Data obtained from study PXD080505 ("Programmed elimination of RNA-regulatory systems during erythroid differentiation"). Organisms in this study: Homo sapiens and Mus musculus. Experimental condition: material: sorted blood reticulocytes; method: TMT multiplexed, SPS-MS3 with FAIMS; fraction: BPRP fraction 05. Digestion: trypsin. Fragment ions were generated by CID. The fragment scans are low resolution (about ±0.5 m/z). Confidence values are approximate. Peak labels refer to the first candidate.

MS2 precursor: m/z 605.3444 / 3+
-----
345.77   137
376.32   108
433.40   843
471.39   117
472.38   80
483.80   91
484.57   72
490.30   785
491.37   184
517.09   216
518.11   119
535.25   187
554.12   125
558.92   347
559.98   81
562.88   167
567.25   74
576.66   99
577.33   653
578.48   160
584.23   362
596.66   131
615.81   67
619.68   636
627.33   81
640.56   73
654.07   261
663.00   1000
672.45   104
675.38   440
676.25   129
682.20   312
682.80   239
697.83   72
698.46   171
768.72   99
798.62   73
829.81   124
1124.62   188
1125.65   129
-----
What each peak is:
m/z 376.32: y1 +K(tmt)
m/z 433.40: y2 +G
m/z 490.30: y3 +G
m/z 577.33: y4 +S
m/z 345.77: y5(2+) +I
m/z 558.92: y9(2+)
m/z 615.81: y10(2+) +N
m/z 471.39: b5
m/z 584.23: b6 +I
m/z 698.46: b7 +N
m/z 1124.62: b11
m/z 562.88: b11(2+)
m/z 619.68: b12(2+) +I
m/z 663.00: b13(2+) +S
m/z 798.62: y14-H2O(2+)
m/z 567.25: b6-NH3
m/z 654.07: b13-H2O(2+)
m/z 672.45: y11(2+) or y5-H2O
m/z 491.37: y3 M+1
m/z 578.48: y4 M+1
m/z 1125.65: b11 M+1
Proposed peptides:
1) SLGNVINPDTIISGGK(tmt) (high, 99%)
Molecular formula: C76[13C]4H137N20[15N]O26 | Theoretical neutral mass: 1813.0148 Da | Precursor error: -1.9 ppm | Intensity explained: 70% | Bond coverage: 8 of 15 | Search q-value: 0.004 | Species: Mus musculus | Order taken from the database: S1-V5, P8-I11